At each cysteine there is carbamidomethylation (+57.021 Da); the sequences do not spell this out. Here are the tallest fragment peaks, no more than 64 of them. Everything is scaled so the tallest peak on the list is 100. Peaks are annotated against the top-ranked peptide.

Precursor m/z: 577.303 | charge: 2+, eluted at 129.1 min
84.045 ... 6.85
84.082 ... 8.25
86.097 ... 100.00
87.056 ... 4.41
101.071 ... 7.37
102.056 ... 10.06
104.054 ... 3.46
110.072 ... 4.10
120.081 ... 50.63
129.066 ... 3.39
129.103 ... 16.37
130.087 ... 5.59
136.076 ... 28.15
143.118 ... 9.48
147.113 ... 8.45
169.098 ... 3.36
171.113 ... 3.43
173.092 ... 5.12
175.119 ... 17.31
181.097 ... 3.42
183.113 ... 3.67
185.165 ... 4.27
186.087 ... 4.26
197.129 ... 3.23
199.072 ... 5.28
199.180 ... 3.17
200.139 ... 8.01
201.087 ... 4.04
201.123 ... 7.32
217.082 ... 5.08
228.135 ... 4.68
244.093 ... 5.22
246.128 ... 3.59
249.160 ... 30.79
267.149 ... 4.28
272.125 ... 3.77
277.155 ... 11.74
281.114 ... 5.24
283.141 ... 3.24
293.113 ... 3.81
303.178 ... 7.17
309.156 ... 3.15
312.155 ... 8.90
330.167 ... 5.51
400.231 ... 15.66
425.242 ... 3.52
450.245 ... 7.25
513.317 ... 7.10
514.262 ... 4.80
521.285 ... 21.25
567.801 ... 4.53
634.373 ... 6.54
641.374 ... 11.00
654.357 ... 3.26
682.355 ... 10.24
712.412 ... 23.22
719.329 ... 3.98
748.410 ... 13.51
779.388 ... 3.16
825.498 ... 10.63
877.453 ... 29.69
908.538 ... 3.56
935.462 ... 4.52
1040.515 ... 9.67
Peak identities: E-H2O immonium at 84.045, L/I immonium at 86.097, N immonium at 87.056, int(GA-CO) at 101.071, E immonium at 102.056, F immonium at 120.081, int(GA) at 129.066, Y immonium at 136.076, y1 at 175.119, int(NI-CO) at 200.139, int(NI) at 228.135, int(EN) at 244.093, a2 at 249.160, b2 at 277.155, int(YE) at 293.113, y3 at 303.178, y4 at 450.245, y5 at 521.285, y6 at 634.373, y7 at 748.410, y8 at 877.453, y9 at 1040.515
First choice: IYENIAFGAR, 0.99
Elemental formula: C53H80N14O15
Matched intensity: 60%
Bond coverage: 8 of 9
Peptide ends: one end was not made by the enzyme
Order not shown by the fragments: G8-A9

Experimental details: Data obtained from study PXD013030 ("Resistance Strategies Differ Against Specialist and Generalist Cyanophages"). The sample: organism: Synechococcus; treatment: cyanophage infection. Proteins were cut into peptides with trypsin. The fragmentation method was HCD, and the measurements were made on Q Exactive.